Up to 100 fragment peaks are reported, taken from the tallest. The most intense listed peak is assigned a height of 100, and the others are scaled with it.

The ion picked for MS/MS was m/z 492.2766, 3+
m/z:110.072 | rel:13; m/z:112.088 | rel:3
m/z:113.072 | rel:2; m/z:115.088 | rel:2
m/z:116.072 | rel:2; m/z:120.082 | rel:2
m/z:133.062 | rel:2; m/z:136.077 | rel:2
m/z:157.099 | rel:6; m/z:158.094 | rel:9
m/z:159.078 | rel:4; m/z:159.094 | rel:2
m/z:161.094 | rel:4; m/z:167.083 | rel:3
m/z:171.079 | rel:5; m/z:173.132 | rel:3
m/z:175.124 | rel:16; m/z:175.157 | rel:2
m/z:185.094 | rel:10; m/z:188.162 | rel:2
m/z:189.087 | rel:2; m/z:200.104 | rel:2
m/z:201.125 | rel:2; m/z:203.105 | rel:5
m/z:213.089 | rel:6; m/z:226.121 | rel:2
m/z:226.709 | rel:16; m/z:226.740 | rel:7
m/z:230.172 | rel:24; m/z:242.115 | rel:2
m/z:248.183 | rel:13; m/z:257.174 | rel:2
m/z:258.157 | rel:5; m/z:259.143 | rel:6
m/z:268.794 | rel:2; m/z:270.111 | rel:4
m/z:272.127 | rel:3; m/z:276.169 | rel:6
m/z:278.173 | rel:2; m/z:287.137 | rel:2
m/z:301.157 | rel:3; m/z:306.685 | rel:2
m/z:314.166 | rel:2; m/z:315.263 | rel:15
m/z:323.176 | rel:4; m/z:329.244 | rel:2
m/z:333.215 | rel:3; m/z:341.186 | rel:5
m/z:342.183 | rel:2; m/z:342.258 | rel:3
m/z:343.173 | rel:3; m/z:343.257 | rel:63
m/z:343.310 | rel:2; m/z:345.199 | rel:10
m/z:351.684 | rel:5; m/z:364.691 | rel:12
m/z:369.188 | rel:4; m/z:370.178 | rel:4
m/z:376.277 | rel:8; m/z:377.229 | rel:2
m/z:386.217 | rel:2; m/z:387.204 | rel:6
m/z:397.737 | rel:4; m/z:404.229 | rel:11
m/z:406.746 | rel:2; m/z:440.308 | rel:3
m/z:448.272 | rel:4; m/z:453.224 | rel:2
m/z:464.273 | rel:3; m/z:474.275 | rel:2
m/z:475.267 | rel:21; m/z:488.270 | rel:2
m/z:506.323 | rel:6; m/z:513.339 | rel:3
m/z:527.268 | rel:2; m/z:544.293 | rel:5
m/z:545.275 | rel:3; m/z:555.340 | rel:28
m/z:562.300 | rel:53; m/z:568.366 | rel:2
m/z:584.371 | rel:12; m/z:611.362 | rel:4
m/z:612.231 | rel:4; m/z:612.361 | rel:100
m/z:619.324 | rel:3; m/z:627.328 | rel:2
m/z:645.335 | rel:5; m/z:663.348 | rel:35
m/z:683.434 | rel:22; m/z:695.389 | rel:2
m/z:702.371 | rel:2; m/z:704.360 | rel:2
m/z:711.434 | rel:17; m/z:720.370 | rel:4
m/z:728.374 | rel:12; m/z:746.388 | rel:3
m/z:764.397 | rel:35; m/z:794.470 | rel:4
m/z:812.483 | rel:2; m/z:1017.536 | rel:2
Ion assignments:
mz,ion
175.12,y1 +R
276.17,y2 +T
404.23,y3 +Q
475.27,y4 +A
562.30,y5 +S
663.35,y6 +T
764.40,y7 +T
343.26,b1 +[TMT6plex]-L
440.31,b2 +P
555.34,b3 +N[Deamidated]
612.36,b4 +G
711.43,b5 +V
812.48,b6 +T
158.09,y1-NH3
258.16,y2-H2O
259.14,y2-NH3
386.22,y3-H2O
387.20,y3-NH3
544.29,y5-H2O
545.28,y5-NH3
645.34,y6-H2O
323.18,y6-H2O(2+)
746.39,y7-H2O
794.47,b6-H2O
315.26,a1
584.37,a4
683.43,a5
157.10,int(GV)
159.08,int(SA)
161.09,int(TS-CO)
171.08,int(TS-H2O)
173.13,int(VT-CO)
185.09,int(PN[Deamidated]-CO)
189.09,int(TS)
200.10,int(AQ)
201.13,int(VT)
203.11,int(TT)
213.09,int(PN[Deamidated])
270.11,int(PN[Deamidated]G)
272.13,int(N[Deamidated]GV)
287.14,int(SAQ)
301.16,int(AQT)
112.09,immonium R-NH3
230.17,cleaved tag
Interpretation: [TMT6plex]-LPN[Deamidated]GVTTSAQTR, 90%
Modifications: a TMT 6/10/11-plex tag on the N-terminus and deamidation on N3
Monoisotopic mass: 1473.7990 Da
Precursor mass error: +6.1 ppm
Share of listed intensity explained: 73%
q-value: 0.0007
Measured neutral mass: 1473.808 Da
Stretches of unproven order: none

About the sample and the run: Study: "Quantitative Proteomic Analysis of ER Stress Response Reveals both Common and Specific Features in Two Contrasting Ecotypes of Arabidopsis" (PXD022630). Sample: Arabidopsis thaliana. Experimental condition: material: whole seedlings. The protein sample was treated with trypsin for digestion. Instrument used: Q Exactive. Fragmentation used: HCD.